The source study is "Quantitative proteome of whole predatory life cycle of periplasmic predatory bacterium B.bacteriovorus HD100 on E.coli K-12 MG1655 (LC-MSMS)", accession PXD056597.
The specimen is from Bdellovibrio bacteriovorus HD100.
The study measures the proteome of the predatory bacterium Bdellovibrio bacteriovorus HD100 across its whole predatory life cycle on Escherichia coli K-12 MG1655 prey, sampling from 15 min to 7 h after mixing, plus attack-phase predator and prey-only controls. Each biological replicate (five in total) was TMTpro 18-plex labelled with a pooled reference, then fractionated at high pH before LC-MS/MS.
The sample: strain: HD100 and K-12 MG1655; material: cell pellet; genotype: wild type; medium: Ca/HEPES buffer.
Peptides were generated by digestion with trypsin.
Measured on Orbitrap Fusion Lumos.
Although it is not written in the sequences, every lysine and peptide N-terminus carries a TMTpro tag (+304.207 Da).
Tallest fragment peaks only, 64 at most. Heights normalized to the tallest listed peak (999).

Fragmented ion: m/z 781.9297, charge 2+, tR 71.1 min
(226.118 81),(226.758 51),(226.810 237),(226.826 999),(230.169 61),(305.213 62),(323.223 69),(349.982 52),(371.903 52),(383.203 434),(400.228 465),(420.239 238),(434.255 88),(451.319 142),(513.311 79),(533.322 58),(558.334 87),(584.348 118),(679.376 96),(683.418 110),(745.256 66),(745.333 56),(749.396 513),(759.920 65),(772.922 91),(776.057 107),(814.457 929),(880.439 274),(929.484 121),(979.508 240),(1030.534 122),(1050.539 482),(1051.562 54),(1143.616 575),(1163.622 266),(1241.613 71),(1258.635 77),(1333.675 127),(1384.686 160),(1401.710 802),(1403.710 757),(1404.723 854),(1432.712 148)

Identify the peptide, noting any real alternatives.
DLTDMVAIPQR
Est. probability: 0.99

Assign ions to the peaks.
226.12: int. PQ, 305.21: tag ion, 383.20: y3-NH3, 400.23: y3, 420.24: b1, 513.31: y4, 533.32: b2, 584.35: y5, 683.42: y6, 749.40: b4, 772.92: parent-H2O^2+, 814.46: y7, 880.44: b5, 929.48: y8, 979.51: b6, 1030.53: y9, 1050.54: b7, 1143.62: y10, 1163.62: b8

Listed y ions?
y3, y4, y5, y6, y7, y8, y9 and y10.

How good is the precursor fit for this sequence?
The calculated m/z equals 781.9302; accordingly, the error equals -0.7 ppm.